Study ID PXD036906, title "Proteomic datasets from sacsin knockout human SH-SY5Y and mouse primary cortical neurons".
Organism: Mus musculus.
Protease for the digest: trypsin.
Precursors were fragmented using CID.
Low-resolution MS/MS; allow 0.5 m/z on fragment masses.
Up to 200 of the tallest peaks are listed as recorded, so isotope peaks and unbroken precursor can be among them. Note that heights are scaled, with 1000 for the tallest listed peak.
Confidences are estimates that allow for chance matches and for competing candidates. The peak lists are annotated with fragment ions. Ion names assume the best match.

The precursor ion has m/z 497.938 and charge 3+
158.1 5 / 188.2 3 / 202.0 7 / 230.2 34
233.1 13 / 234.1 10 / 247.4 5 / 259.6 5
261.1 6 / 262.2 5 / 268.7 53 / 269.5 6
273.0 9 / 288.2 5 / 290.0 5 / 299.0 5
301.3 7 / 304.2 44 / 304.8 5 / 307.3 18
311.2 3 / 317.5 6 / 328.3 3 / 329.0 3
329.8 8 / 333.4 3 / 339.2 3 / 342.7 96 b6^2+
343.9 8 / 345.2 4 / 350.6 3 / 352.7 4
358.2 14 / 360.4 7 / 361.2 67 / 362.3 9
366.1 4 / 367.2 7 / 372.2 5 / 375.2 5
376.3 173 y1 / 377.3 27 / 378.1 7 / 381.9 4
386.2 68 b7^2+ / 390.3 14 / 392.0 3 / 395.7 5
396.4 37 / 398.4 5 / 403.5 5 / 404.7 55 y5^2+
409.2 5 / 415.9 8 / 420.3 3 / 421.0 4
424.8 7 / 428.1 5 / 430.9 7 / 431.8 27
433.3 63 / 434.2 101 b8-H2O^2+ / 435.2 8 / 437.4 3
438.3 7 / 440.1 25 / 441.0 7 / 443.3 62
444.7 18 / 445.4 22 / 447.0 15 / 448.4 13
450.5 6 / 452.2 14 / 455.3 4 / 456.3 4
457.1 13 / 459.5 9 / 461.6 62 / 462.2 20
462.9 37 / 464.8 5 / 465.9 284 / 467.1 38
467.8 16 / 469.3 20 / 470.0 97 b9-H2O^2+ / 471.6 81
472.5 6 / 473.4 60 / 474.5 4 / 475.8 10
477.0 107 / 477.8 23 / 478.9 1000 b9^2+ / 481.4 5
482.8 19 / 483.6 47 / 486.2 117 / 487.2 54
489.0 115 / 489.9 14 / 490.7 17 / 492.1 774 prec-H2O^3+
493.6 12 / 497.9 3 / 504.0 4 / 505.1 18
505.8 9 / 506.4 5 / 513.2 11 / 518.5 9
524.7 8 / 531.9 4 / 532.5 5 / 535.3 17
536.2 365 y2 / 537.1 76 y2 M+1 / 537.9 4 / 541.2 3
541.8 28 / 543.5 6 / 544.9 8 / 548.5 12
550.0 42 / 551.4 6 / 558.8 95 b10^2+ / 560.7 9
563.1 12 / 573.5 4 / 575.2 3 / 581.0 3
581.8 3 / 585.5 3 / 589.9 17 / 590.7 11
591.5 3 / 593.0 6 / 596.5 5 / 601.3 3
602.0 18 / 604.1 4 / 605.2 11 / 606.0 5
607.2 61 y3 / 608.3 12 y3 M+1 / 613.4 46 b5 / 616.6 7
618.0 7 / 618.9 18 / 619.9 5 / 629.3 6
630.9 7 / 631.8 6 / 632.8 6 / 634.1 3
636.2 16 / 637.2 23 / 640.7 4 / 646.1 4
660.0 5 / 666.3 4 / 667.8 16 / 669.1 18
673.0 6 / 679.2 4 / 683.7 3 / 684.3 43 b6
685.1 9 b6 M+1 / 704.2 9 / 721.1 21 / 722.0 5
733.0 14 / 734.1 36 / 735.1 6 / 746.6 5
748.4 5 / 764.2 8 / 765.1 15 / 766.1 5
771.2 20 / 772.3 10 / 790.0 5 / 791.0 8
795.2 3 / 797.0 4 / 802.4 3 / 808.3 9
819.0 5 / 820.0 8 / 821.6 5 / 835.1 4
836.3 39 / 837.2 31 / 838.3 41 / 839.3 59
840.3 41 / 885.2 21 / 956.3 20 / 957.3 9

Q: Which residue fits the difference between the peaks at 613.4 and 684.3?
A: A difference of 70.9 is observed; it matches alanine (A), residue mass 71.0.

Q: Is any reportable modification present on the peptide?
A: Yes. To report: a TMT 6/10/11-plex tag on the N-terminus, carbamidomethylation on C10 and a TMT 6/10/11-plex tag on K11.

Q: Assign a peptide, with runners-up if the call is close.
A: [+229.1629]-SGPAAASNAC[+57.0215]K[+229.1629] 99%

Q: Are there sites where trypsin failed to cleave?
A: Zero.

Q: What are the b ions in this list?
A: b5, b6, b7, b9 and b10.

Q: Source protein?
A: Consortin (Cnst, Q8CBC4), residues 376 to 386.

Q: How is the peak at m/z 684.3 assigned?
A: The ion at m/z 684.3 is b6, corresponding to the first 6 residues (SGPAAA), charge 1+.